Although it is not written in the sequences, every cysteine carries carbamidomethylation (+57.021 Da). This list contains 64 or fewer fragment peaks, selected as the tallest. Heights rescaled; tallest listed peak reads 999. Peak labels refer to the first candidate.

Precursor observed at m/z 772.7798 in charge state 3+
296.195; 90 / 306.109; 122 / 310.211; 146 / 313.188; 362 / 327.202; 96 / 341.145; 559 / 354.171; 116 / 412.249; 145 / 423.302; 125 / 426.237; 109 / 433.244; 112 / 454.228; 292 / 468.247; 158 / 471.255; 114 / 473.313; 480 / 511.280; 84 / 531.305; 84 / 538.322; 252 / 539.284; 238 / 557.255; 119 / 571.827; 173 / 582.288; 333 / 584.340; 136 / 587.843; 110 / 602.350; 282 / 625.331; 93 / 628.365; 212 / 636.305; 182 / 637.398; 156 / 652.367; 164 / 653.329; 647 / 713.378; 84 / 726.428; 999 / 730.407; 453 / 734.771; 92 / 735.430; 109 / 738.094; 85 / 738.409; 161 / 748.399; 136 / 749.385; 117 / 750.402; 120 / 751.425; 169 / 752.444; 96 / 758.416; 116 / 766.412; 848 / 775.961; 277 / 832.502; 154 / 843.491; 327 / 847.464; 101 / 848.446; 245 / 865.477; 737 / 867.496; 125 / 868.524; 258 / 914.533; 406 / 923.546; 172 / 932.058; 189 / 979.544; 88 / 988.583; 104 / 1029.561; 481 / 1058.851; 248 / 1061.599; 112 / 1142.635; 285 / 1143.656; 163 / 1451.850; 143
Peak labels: 473.313 [y4] | 602.350 [y5] | 730.407 [y6] | 843.491 [y7] | 914.533 [y8] | 1029.561 [y9] | 1142.635 [y10] | 571.827 [y10^2+] | 628.365 [y11^2+] | 1451.850 [y13] | 726.428 [y13^2+] | 775.961 [y14^2+] | 832.502 [y15^2+] | 932.058 [y17^2+] | 988.583 [y18^2+] | 341.145 [b3] | 454.228 [b4] | 582.288 [b5] | 653.329 [b6] | 766.412 [b7] | 865.477 [b8] | 1061.599 [b10] | 584.340 [y5-H2O] | 713.378 [y6-NH3] | 923.546 [y17-NH3^2+] | 636.305 [b6-NH3] | 748.399 [b7-H2O] | 749.385 [b7-NH3] | 847.464 [b8-H2O] | 848.446 [b8-NH3] | 426.237 [a4] | 625.331 [a6] | 296.195 [internal VPV] | 310.211 [internal IVP] | 313.188 [internal IQA] | 327.202 [internal PTK] | 468.247 [internal PEIQ] | 538.322 [internal PVLLD] | 539.284 [internal PEIQA] | 652.367 [internal PEIQAI]
Suggested sequence: NPEIQAIVPVLLDALQEPTKK [very likely]
Modifications: none; Chemical formula: C105H178N26O32; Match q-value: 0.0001; Precursor neutral mass: 2315.318 Da; Order not shown by the fragments: N1-E3, P9-V10, P18-K21

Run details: Species of origin: Adineta vaga. Sample details: material: whole animal soluble protein extract. enzyme=trypsin. Measurements were performed with timsTOF Pro as the instrument.